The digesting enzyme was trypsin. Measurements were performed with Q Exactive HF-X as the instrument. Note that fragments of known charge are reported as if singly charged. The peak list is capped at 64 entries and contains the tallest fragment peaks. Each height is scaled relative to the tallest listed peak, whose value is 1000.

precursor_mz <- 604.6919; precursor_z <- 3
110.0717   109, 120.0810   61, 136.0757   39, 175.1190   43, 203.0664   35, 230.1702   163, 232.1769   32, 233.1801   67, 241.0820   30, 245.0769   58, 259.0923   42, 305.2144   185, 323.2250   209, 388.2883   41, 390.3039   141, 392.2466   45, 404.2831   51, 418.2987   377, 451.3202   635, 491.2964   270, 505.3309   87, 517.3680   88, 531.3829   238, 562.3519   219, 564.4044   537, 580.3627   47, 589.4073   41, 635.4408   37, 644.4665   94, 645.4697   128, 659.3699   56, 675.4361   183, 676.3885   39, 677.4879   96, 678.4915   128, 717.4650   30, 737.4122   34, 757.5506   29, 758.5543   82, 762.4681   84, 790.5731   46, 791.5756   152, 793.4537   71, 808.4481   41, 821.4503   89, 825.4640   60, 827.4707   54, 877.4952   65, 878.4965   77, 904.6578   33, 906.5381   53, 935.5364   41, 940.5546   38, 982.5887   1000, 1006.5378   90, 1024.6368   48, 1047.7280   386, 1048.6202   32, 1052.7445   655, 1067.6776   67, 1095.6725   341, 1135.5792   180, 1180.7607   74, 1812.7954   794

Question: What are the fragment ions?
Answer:
305.2144 → intact tag
392.2466 → b1
451.3202 → y1
505.3309 → b2
562.3519 → b3
564.4044 → y2
675.4361 → b4
677.4879 → y3
762.4681 → b5
877.4952 → b6
906.5381 → precursor^2
1006.5378 → b7
1135.5792 → b8

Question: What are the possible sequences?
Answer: (tmtpro)-SLGLSDEEIIK(tmtpro) (confidence 99%)

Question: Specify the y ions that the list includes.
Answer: y1, y2 and y3.

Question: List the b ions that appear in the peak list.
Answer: b1, b2, b3, b4, b5, b6, b7 and b8.